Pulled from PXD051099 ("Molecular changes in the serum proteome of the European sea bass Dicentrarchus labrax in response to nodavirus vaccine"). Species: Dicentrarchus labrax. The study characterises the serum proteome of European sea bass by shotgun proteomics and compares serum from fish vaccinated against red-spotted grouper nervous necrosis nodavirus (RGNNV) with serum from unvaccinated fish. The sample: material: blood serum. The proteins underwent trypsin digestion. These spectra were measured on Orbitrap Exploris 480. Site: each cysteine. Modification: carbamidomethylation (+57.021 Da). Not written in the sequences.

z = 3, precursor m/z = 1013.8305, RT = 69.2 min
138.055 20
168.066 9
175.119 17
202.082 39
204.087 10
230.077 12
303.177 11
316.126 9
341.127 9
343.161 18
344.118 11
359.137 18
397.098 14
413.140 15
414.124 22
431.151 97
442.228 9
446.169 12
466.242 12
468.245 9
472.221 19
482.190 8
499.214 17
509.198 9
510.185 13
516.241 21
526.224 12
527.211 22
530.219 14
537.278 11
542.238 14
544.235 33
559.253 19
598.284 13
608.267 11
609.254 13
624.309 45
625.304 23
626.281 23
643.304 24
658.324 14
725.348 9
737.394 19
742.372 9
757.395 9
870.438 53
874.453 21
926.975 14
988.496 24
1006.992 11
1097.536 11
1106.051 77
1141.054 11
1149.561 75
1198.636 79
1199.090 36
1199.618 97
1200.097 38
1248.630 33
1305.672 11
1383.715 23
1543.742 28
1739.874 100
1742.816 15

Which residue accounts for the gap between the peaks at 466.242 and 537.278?
gap=71.036; residue=alanine (A); residue mass=71.037

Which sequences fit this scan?
SNNDIVVSPTCLPVCGQPINHISAYQR
Probability: 99%

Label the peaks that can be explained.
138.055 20 n/a
168.066 9 n/a
175.119 17 y1+
202.082 39 b2+
204.087 10 n/a
230.077 12 internal-ND
303.177 11 y2+
316.126 9 b3+
341.127 9 internal-PTC-H2O
343.161 18 internal-NDI
344.118 11 internal-NND
359.137 18 internal-PTC
397.098 14 n/a
413.140 15 b4-H2O+
414.124 22 b4-NH3+
431.151 97 b4+
442.228 9 internal-NDIV
446.169 12 internal-SPTC
466.242 12 y3+
468.245 9 n/a
472.221 19 internal-PTCL
482.190 8 n/a
499.214 17 n/a
509.198 9 n/a
510.185 13 n/a
516.241 21 a5+
526.224 12 b5-H2O+
527.211 22 b5-NH3+
530.219 14 n/a
537.278 11 y4+
542.238 14 internal-PVCGQ
544.235 33 b5+
559.253 19 n/a
598.284 13 n/a
608.267 11 n/a
609.254 13 n/a
624.309 45 y5+
625.304 23 n/a
626.281 23 b6-NH3+
643.304 24 b6+
658.324 14 n/a
725.348 9 b7-NH3+
737.394 19 y6+
742.372 9 b7+
757.395 9 n/a
870.438 53 y15++
874.453 21 y7+
926.975 14 y16++
988.496 24 y8+
1006.992 11 y17++
1097.536 11 y19-NH3++
1106.051 77 y19++
1141.054 11 y20-NH3++
1149.561 75 y20++
1198.636 79 y10+
1199.090 36 y21++
1199.618 97 n/a
1200.097 38 n/a
1248.630 33 y22++
1305.672 11 n/a
1383.715 23 y12+
1543.742 28 y13+
1739.874 100 y15+
1742.816 15 n/a

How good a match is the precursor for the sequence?
Referenced to the computed m/z of 1013.8307, the error is -0.2 ppm.